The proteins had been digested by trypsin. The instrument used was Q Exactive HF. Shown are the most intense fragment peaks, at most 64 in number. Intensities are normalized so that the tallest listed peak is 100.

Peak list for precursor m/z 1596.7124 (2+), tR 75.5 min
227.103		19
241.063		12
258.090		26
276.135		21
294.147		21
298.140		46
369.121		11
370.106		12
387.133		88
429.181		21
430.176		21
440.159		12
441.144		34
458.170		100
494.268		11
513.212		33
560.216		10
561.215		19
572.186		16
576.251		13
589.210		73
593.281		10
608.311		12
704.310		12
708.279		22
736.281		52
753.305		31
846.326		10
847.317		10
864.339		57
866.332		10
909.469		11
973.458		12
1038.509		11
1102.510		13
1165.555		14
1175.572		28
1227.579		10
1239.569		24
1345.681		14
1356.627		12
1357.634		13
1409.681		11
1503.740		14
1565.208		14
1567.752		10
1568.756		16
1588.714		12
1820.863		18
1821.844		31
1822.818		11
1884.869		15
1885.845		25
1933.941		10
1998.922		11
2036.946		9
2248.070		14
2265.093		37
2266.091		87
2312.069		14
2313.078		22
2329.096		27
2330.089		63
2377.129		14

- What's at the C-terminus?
  Lysine (K)

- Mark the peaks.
  294.147 y2, 494.268 y4, 608.311 y5, 973.458 y8, 1102.510 y9, 1239.569 y10, 1409.681 y12, 1567.752 y14, 1884.869 y17, 2329.096 y21, 258.090 b2, 387.133 b3, 458.170 b4, 589.210 b5, 736.281 b6, 864.339 b7, 909.469 y8-CH4SO, 1038.509 y9-CH4SO, 1175.572 y10-CH4SO, 1345.681 y12-CH4SO, 1503.740 y14-CH4SO, 1820.863 y17-CH4SO, 1933.941 y18-CH4SO, 2265.093 y21-CH4SO, 2312.069 y21-NH3, 369.121 b3-H2O, 440.159 b4-H2O, 846.326 b7-H2O, 847.317 b7-NH3, 430.176 a4, 561.215 a5, 227.103 internal-PE, 276.135 internal-FQ, 298.140 internal-PEA, 429.181 internal-PEAM, 576.251 internal-PEAMF, 704.310 internal-PEAMFQ, 1568.756 y14 M+1, 2266.091 y21-CH4SO M+1, 2313.078 y21-NH3 M+1, 2330.089 y21 M+1

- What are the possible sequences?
  C[+57.0215]PEAMFQPSFLGMESAGIHETTYNSIM[+15.9949]K (prob. 0.99)

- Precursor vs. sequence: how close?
  From the calculated m/z, 1596.7109, an error of +0.9 ppm follows.